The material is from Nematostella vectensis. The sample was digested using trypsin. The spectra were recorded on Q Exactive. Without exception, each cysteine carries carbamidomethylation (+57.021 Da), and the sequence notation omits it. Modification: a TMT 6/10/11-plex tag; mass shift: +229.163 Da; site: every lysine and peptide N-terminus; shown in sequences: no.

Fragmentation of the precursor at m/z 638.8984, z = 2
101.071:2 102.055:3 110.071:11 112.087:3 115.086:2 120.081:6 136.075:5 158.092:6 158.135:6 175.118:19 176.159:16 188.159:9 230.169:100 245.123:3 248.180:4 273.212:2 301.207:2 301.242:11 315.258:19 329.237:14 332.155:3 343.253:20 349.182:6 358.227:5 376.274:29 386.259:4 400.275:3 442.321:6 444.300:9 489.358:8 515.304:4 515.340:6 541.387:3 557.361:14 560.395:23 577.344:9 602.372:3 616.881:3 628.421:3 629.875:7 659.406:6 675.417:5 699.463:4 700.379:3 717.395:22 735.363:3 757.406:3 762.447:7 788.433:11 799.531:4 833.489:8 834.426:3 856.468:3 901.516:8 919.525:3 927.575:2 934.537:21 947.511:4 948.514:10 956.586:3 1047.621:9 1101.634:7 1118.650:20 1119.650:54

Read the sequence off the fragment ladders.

The precursor at m/z 638.8984, charge 2+, has a neutral mass of 1275.782 Da.

y ions: C-terminus first, starting mass water plus a proton (19.018):
y1 376.274: +357.256 = K(+229.16)
y2 489.358: +113.084 = L/I
y3 560.395: +71.037 = A
y4 675.417: +115.022 = D
y5 762.447: +87.030 = S
y6 833.489: +71.042 = A
y7 934.537: +101.048 = T
End of the y ladder to MH+: 342.25 = L/I with the terminal +229.16

Starting from a proton (1.007), the b series reads from the N-terminus:
b1 343.253: +342.246 = L/I with the terminal +229.16
b2 444.300: +101.047 = T
b3 515.340: +71.040 = A
b4 602.372: +87.032 = S
b5 717.395: +115.023 = D
b6 788.433: +71.038 = A
b7 901.516: +113.083 = L/I
Whole peptide (MH+, less water) minus the last b ion: 357.26 = K(+229.16)

The spectrum matches ITASDALK, whose calculated mass is 1275.780 Da. Caveat: nothing in these steps tells L from I.

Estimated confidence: 0.99
Interpreted peaks: 230.169 -> cleaved tag, 376.274 -> y1, 560.395 -> y3, 717.395 -> b5, 934.537 -> y7, 343.253 -> b1, 315.258 -> a1, 788.433 -> b6, 444.300 -> b2, 901.516 -> b7, 833.489 -> y6, 489.358 -> y2, 762.447 -> y5, 515.340 -> b3, 675.417 -> y4, 602.372 -> b4